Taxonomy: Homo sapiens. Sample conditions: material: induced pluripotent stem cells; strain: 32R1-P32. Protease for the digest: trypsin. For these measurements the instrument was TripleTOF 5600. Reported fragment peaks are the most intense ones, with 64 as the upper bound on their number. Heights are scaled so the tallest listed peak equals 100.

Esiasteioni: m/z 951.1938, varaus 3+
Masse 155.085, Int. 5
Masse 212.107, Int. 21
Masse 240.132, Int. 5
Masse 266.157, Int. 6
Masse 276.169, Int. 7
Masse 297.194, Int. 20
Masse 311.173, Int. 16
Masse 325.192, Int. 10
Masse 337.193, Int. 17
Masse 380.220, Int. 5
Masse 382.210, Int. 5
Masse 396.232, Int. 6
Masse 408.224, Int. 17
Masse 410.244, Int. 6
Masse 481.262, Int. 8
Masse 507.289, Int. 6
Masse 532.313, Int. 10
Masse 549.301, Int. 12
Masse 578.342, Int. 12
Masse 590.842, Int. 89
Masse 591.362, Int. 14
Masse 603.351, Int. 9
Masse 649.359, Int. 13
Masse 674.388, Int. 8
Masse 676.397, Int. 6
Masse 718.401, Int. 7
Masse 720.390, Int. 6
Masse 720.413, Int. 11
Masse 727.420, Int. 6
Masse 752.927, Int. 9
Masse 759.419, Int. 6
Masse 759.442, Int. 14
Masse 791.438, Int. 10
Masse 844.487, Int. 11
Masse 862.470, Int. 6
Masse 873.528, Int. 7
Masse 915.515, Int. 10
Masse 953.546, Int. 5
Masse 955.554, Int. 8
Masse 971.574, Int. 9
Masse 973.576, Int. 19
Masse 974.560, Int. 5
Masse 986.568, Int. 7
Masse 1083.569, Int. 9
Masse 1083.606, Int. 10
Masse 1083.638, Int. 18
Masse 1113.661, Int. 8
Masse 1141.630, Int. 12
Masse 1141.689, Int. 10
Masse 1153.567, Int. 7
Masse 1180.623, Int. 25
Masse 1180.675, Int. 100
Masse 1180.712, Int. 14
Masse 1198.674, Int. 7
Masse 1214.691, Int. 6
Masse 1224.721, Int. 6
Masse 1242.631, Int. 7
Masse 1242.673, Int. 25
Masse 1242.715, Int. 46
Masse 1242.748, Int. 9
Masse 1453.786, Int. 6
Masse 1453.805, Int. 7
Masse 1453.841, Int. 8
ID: GGPGPGLLALSALGFC[Carbamidomethyl]LM[Oxidation]LQVSAKRPPK, probability 60%; something unlisted, probability 40%
Neutral mass: 2850.560 Da
Interpreted peaks: 212.107 (b3); 649.359 (b8); 720.413 (b9)